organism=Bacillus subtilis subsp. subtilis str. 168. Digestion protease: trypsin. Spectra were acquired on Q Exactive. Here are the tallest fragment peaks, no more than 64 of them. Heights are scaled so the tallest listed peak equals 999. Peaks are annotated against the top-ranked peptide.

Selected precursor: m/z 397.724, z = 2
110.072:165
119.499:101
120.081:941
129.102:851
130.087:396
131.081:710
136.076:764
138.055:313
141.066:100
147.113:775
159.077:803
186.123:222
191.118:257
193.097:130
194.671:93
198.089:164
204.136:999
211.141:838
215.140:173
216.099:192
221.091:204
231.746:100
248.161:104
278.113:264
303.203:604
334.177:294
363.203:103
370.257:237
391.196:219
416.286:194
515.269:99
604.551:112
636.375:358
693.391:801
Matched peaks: 147.11: y1, 204.14: y2, 303.20: y3, 416.29: y4, 636.38: y6, 693.39: y7, 159.08: b2, 216.10: b3, 129.10: y1-H2O, 130.09: y1-NH3, 186.12: y2-H2O, 141.07: b2-H2O, 198.09: b3-H2O, 131.08: a2, 193.10: internal-GY-CO, 221.09: internal-GY, 278.11: internal-GGY, 334.18: internal-GYL, 391.20: internal-GGYL, 136.08: imm(Y)
Proposed sequence: TGGYLVGK, probability 99%
PTMs: none | Backbone bonds with an ion: 7 of 7 | Source protein: Uncharacterized protein YnbB (ynbB, P94479) | Location: 243-250 | Protein's organism: Bacillus subtilis | Order not shown by the fragments: none